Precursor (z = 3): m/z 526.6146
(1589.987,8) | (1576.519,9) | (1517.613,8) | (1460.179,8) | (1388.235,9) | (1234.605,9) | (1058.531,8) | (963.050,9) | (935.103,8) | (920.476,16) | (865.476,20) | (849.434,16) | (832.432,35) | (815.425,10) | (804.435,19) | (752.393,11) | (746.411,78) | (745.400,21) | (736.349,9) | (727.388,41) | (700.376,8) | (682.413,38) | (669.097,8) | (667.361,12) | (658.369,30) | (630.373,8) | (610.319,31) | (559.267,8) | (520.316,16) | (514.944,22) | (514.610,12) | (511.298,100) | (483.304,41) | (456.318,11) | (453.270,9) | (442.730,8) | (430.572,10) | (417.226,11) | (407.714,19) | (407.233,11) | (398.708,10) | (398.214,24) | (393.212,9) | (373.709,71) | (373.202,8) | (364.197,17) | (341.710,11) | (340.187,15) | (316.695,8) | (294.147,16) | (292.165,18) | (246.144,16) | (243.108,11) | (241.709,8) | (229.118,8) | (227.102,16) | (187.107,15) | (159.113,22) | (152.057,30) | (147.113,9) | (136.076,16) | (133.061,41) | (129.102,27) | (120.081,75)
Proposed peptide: RPGSIFSSPELLM(ox)K
Match confidence: very high
Formula: C70H116N18O21S | Calculated mass: 1576.8283 Da | Error: -4.0 ppm | Matched intensity: 64% | From protein: STI1 domain-containing protein (CHLRE_03g189950v5, A0A2K3DY96) | Location: 123-136 | Taxon: Chlamydomonas reinhardtii | Precursor neutral mass: 1576.822 Da
Peaks accounted for: 147.113 is y1; 294.147 is y2; 407.233 is y3; 520.316 is y4; 746.411 is y6; 373.709 is y6^2; 417.226 is y7^2; 920.476 is y8; 398.214 is b4; 511.298 is b5; 658.369 is b6; 745.400 is b7; 373.202 is b7^2; 832.432 is b8; 1058.531 is b10; 129.102 is y1-18; 456.318 is y4-64; 682.413 is y6-64; 341.710 is y6-64^2; 815.425 is y7-18; 727.388 is b7-18; 364.197 is b7-18^2; 407.714 is b8-18^2; 483.304 is a5; 630.373 is a6; 804.435 is a8; 227.102 is internal PE; 340.187 is internal PEL; 453.270 is internal PELL; 120.081 is imm. F

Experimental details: The material is from Chlamydomonas reinhardtii. The proteins underwent trypsin digestion. Data acquired on Orbitrap Fusion.